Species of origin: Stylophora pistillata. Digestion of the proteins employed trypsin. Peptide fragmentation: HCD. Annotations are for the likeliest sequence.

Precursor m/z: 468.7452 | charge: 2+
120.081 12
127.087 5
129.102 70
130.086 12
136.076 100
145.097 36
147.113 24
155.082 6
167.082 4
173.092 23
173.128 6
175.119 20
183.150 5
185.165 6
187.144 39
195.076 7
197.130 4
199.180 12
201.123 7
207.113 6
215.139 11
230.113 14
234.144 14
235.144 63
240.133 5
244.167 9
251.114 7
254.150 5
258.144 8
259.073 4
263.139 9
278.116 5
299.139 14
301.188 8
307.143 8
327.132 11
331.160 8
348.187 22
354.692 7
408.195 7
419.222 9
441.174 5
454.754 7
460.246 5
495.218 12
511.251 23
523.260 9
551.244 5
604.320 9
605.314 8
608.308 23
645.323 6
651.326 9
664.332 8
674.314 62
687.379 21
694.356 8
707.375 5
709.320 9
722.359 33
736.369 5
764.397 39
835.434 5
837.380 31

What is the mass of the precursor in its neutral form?
It is 935.476 Da, since (m/z − 1.00728) × 2 gives that value.

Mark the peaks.
  129.102 y1-H2O+
  130.086 y1-NH3+
  145.097 a2+
  147.113 y1+
  155.082 b2-H2O+
  173.092 b2+
  230.113 b3+
  307.143 y2+
  408.195 y3+
  495.218 y4+
  608.308 y5+
  707.375 y6+
  764.397 y7+
  835.434 y8+

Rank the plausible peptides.
TAGVLSTC(+57.02)K (prob. 0.99)

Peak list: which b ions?
b2 and b3.

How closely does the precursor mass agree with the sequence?
Theoretical m/z = 468.7446, thus error = +1.3 ppm.